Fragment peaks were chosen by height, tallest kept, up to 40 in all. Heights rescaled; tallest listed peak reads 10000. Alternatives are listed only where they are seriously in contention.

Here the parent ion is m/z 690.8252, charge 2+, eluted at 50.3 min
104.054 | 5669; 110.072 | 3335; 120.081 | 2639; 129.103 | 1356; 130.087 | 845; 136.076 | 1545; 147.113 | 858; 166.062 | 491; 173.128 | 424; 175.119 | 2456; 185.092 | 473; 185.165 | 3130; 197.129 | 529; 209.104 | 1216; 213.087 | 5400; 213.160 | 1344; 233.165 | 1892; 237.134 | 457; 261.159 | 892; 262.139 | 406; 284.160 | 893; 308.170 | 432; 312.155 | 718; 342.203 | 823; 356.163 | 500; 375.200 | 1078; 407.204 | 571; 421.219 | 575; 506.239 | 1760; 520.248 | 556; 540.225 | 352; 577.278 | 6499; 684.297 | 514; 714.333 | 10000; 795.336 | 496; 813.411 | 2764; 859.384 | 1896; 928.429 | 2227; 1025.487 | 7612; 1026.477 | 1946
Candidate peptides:
  [Gln->pyro-Glu]-QLMPDVHAMAER	very high, 99%
Modified residues: cyclisation to pyroglutamate on the N-terminus
Theoretical neutral mass: 1379.6326 Da
Mass error: +2.4 ppm
Explained intensity: 70%
Peak identities: imm(M) (104.054); imm(H) (110.072); y1 (175.119); int. PD-CO (185.092); a2 (197.129); int. HA (209.104); int. PD (213.087); int. VH (237.134); int. VHA (308.170); int. PDV (312.155); b3 (356.163); y3 (375.200); y7²⁺ (407.204); y4 (506.239); int. PDVHA (520.248); y5 (577.278); y6 (714.333); y7 (813.411); y8 (928.429); y9 (1025.487)

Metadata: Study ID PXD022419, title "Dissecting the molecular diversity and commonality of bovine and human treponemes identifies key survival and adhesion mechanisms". Recorded for this sample: organism: Treponema pedis; material: cell pellet. Digest: trypsin. Measured on Q Exactive.